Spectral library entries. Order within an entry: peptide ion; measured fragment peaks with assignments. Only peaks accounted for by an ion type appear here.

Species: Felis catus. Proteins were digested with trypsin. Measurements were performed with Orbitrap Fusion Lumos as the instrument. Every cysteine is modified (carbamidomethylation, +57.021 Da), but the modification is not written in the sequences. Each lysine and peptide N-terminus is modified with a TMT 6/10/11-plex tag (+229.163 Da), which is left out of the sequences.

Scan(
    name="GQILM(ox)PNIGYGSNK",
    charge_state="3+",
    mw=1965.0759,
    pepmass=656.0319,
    peak_mz=[136.076,184.108,212.103,230.170,376.276,415.250,490.321,528.335,634.373,641.419,724.457,788.454,797.435,854.457,967.535,1178.633],
    ab=[43,13,45,76,40,23,17,92,72,100,58,90,32,93,16,15],
    assignment=["imm(Y)","PN-CO internal","PN internal","whole tag","y1","b2","y2","b3","y4","b4","b5-CH4SO","b5","y5","y6","y7","y9"]
)
Match probability: 98%

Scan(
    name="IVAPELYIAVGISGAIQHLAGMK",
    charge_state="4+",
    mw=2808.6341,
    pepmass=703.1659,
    peak_mz=[136.075,230.171,376.276,443.262,513.361,564.338,635.375,671.377,739.456,748.457,756.433,805.970,841.480,852.538,885.516,1015.601],
    ab=[71,17,37,16,28,40,62,19,95,42,44,16,24,100,29,57],
    assignment=["imm(Y)","whole tag","y1","y6^2+","b3","y3","y4","y11^2+","b5","y5","y13^2+","y14^2+","y15^2+","b6","y6","b7"]
)
Match probability: 99%

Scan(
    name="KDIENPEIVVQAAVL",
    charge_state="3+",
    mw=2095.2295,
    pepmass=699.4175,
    peak_mz=[101.071,143.081,172.108,199.144,200.103,227.103,228.134,230.170,231.170,242.150,299.170,340.186,351.731,439.257,472.795,529.816,578.342,634.352,642.864,690.891,702.454,739.936,740.425,748.940,798.475,862.504,898.023,1058.622,1284.718,1397.805],
    ab=[3,1,2,1,2,2,5,6,3,2,2,2,6,1,5,22,4,3,100,2,2,2,2,79,17,4,2,6,3,1],
    assignment=["imm(Q)","AA internal","QA-CO internal","VV internal","QA internal","PE internal","VQ internal","whole tag","y2","AAV internal","VQA internal","PEI internal","b2^2+","PEIV internal","b4^2+","b5^2+","b6^2+","b7-NH3^2+","b7^2+","b8-NH3^2+","b2","b9-H2O^2+","b9-NH3^2+","b9^2+","b10^2+","b11^2+","b12^2+","b5","b7","b8"]
)
Match probability: 99%